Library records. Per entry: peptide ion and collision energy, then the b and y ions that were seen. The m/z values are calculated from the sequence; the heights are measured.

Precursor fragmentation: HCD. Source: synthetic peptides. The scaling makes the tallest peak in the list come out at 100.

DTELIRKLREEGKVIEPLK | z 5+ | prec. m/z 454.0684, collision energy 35
147.113 77.3 [y1]
179.128 11.3 [y3^2]
217.082 25.8 [b2]
260.197 22.5 [y2]
300.192 9.0 [y5^2]
346.124 1.7 [b3]
349.726 6.8 [y6^2]
357.250 100.0 [y3]
413.773 0.8 [y7^2]
433.254 10.5 [y11^3]
442.284 6.3 [y8^2]
470.949 1.2 [y12^3]
485.290 8.2 [b8^2]
486.292 25.9 [y4]
506.806 1.0 [y9^2]
513.647 8.0 [y13^3]
523.630 1.7 [b13^3]
563.341 1.6 [b9^2]
565.681 3.7 [y14^3]
599.376 28.4 [y5]
603.375 3.6 [y15^3]
641.070 6.7 [y16^3]
684.084 2.0 [y17^3]
698.445 7.5 [y6]
720.894 1.2 [b12^2]
784.941 1.6 [b13^2]
848.017 5.7 [y14^2]

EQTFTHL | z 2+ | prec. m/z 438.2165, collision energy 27
132.102 5.5 [y1]
258.108 10.9 [b2]
259.142 2.7 [y4^2]
269.161 62.1 [y2]
309.666 10.0 [y5^2]
359.156 1.1 [b3]
370.208 88.3 [y3]
517.277 61.0 [y4]
618.325 100.0 [y5]
746.383 1.8 [y6]

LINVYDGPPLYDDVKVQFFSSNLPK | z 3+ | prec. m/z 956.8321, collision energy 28
147.113 2.6 [y1]
227.175 32.5 [b2]
244.166 35.7 [y2]
341.218 100.0 [b3]
357.250 5.0 [y3]
440.287 31.2 [b4]
558.325 7.9 [y5]
603.350 4.9 [b5]
645.357 6.2 [y6]
647.861 2.9 [y11^2]
697.396 6.3 [y12^2]
718.377 6.2 [b6]
754.909 2.8 [y13^2]
775.398 4.4 [b7]
792.425 6.4 [y7]
812.422 3.2 [y14^2]
893.954 8.0 [y15^2]
939.493 13.4 [y8]
950.496 3.2 [y16^2]
999.023 9.6 [y17^2]
1047.549 55.5 [y18^2]
1067.552 18.8 [y9]
1076.060 68.7 [y19^2]
1133.573 46.2 [y20^2]
1166.620 7.4 [y10]
1215.105 77.9 [y21^2]
1264.639 11.2 [y22^2]
1294.715 5.8 [y11]
1313.165 3.9 [b23^2]
1321.661 14.1 [y23^2]
1393.784 6.8 [y12]
1508.811 3.3 [y13]
1623.838 4.0 [y14]
1786.901 2.9 [y15]

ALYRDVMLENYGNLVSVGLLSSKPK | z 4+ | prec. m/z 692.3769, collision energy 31
147.113 9.0 [y1]
185.128 9.5 [b2]
244.166 27.3 [y2]
310.164 1.7 [b5^2]
330.208 1.8 [y6^2]
339.210 3.5 [y10^3]
348.192 1.4 [b3]
359.698 6.7 [b6^2]
372.261 4.2 [y3]
415.261 3.1 [y8^2]
425.218 6.7 [b7^2]
459.293 7.1 [y4]
481.760 6.0 [b8^2]
504.293 2.4 [b4]
508.311 8.7 [y10^2]
521.303 3.4 [y15^3]
546.325 21.8 [y5]
557.845 11.0 [y11^2]
603.303 2.7 [b10^2]
614.387 8.1 [y12^2]
619.320 9.1 [b5]
659.409 17.3 [y6]
671.409 8.8 [y13^2]
684.834 6.8 [b11^2]
699.919 65.2 [y14^2]
718.388 53.7 [b6]
770.367 2.3 [b13^2]
772.493 7.8 [y7]
781.451 28.8 [y15^2]
826.909 3.5 [b14^2]
829.514 39.0 [y8]
838.473 45.8 [y16^2]
849.429 100.0 [b7]
861.460 12.1 [y23^3]
902.994 22.4 [y17^2]
928.583 10.5 [y9]
959.536 9.0 [y18^2]
962.513 37.6 [b8]
1015.615 45.7 [y10]
1091.555 16.4 [b9]
1114.683 19.2 [y11]
1205.598 12.4 [b10]
1227.767 3.2 [y12]
1398.832 2.9 [y14]

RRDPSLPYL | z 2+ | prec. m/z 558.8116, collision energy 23
132.102 1.4 [y1]
295.165 3.1 [y2]
313.210 4.8 [b2]
363.206 16.1 [b6^2]
392.218 60.2 [y3]
411.733 6.4 [b7^2]
428.236 94.3 [b3]
493.264 21.0 [b8^2]
505.302 9.4 [y4]
689.387 100.0 [y6]
725.405 9.9 [b6]

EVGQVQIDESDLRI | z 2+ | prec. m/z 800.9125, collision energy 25
229.118 13.8 [b2]
286.140 2.9 [b3]
288.203 12.1 [y2]
401.287 20.8 [y3]
414.198 25.7 [b4]
513.267 22.9 [b5]
516.314 7.2 [y4]
544.783 3.4 [y9^2]
594.317 6.5 [y10^2]
603.346 16.4 [y5]
641.325 9.8 [b6]
658.346 3.8 [y11^2]
686.857 14.2 [y12^2]
732.389 17.5 [y6]
735.365 6.8 [b13^2]
736.391 12.6 [y13^2]
754.409 9.9 [b7]
847.416 73.4 [y7]
869.436 2.3 [b8]
960.500 61.6 [y8]
998.479 1.6 [b9]
1085.511 1.0 [b10]
1088.558 100.0 [y9]
1187.627 50.0 [y10]
1200.538 2.4 [b11]
1313.622 1.0 [b12]
1315.685 2.3 [y11]
1372.707 16.7 [y12]

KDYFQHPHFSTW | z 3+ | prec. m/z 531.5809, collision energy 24
205.097 100.0 [y1]
244.129 2.2 [b2]
306.145 22.3 [y2]
410.193 5.6 [b6^2]
456.212 2.6 [y7^2]
520.241 14.3 [y8^2]
527.249 11.4 [b8^2]
554.261 1.8 [b4]
600.783 20.5 [b9^2]
644.299 34.6 [b10^2]
675.307 3.0 [y10^2]
677.304 29.9 [y5]
682.320 3.5 [b5]
694.823 78.8 [b11^2]
732.820 10.8 [y11^2]
774.357 7.0 [y6]
819.378 4.4 [b6]

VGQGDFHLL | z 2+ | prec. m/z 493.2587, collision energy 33
132.102 9.1 [y1]
157.097 29.4 [b2]
245.186 10.6 [y2]
322.674 1.9 [y5^2]
342.177 1.8 [b4]
351.184 2.2 [y6^2]
371.169 2.6 [b7^2]
382.245 42.5 [y3]
415.214 1.7 [y7^2]
529.313 28.8 [y4]
644.340 9.8 [y5]
701.362 58.3 [y6]
741.331 7.1 [b7]
829.420 5.1 [y7]
886.442 100.0 [y8]

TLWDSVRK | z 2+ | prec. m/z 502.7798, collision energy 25
147.113 2.1 [y1]
215.139 33.1 [b2]
303.214 1.1 [y2]
395.714 71.0 [y6^2]
401.218 2.9 [b3]
402.282 1.8 [y3]
429.727 0.4 [b7^2]
452.256 12.5 [y7^2]
489.314 14.8 [y4]
516.245 3.7 [b4]
604.341 28.5 [y5]
790.421 100.0 [y6]
858.447 3.3 [b7]
903.505 1.3 [y7]

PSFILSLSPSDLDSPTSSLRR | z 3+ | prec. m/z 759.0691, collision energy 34
175.119 21.0 [y1]
185.092 48.4 [b2]
331.220 1.4 [y2]
332.160 91.2 [b3]
408.738 2.8 [y7^2]
445.245 41.0 [b4]
452.254 72.0 [y8^2]
509.767 3.3 [y9^2]
531.336 3.4 [y4]
558.329 8.2 [b5]
566.309 52.2 [y10^2]
618.368 1.5 [y5]
623.823 2.5 [y11^2]
645.361 5.0 [b6]
667.339 2.6 [y12^2]
715.865 40.4 [y13^2]
759.381 63.2 [y14^2]
815.923 28.8 [y15^2]
859.439 100.0 [y16^2]
903.501 31.2 [y8]
915.981 92.4 [y17^2]
972.523 29.1 [y18^2]
1018.528 2.5 [y9]
1046.058 18.0 [y19^2]
1089.574 18.4 [y20^2]
1131.612 5.5 [y10]
1430.723 1.8 [y13]
1517.755 1.1 [y14]

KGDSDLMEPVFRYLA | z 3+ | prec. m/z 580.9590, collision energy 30
203.139 2.4 [y2]
301.151 1.5 [b3]
308.650 0.7 [b6^2]
366.202 0.6 [y3]
374.171 2.3 [b7^2]
384.724 0.5 [y6^2]
388.183 1.1 [b4]
433.250 90.8 [y7^2]
438.692 5.1 [b8^2]
487.218 2.4 [b9^2]
503.210 11.0 [b5]
522.303 6.8 [y4]
616.294 71.0 [b6]
669.372 57.8 [y5]
688.337 5.3 [b12^2]
747.334 62.2 [b7]
768.440 21.4 [y6]
769.869 12.3 [b13^2]
826.411 5.7 [b14^2]
865.493 100.0 [y7]
876.377 57.8 [b8]
994.536 8.2 [y8]
1072.498 0.9 [b10]
1125.576 0.7 [y9]

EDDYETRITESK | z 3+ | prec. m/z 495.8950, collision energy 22
147.113 1.2 [y1]
232.621 1.2 [y4^2]
234.145 8.6 [y2]
245.077 2.0 [b2]
289.163 0.6 [y5^2]
360.104 0.4 [b3]
363.187 1.9 [y3]
367.214 7.8 [y6^2]
417.738 53.3 [y7^2]
464.235 9.4 [y4]
482.259 100.0 [y8^2]
562.249 0.3 [b9^2]
563.791 38.3 [y9^2]
577.319 5.3 [y5]
621.304 39.6 [y10^2]
626.770 0.5 [b10^2]
678.818 8.1 [y11^2]
1123.490 0.3 [b9]

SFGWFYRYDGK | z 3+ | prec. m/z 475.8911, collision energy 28
147.113 2.3 [y1]
204.134 23.6 [y2]
235.108 10.4 [b2]
292.129 1.7 [b3]
319.161 1.4 [y3]
319.666 0.1 [y5^2]
401.198 1.3 [y6^2]
474.732 12.3 [y7^2]
478.208 0.3 [b4]
482.225 1.1 [y4]
567.772 9.7 [y8^2]
596.283 100.0 [y9^2]
638.326 2.2 [y5]
669.817 8.9 [y10^2]
801.389 8.6 [y6]
948.457 14.1 [y7]
1134.537 0.1 [y8]
1191.558 0.2 [y9]

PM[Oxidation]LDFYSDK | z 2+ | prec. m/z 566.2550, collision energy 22
147.113 26.7 [y1]
245.095 99.4 [b2]
262.140 12.4 [y2]
349.172 11.2 [y3]
358.180 18.6 [b3]
473.206 32.8 [b4]
512.235 11.9 [y4]
517.729 18.1 [y8^2]
659.304 51.4 [y5]
774.330 31.6 [y6]
887.415 100.0 [y7]
985.397 21.0 [b8]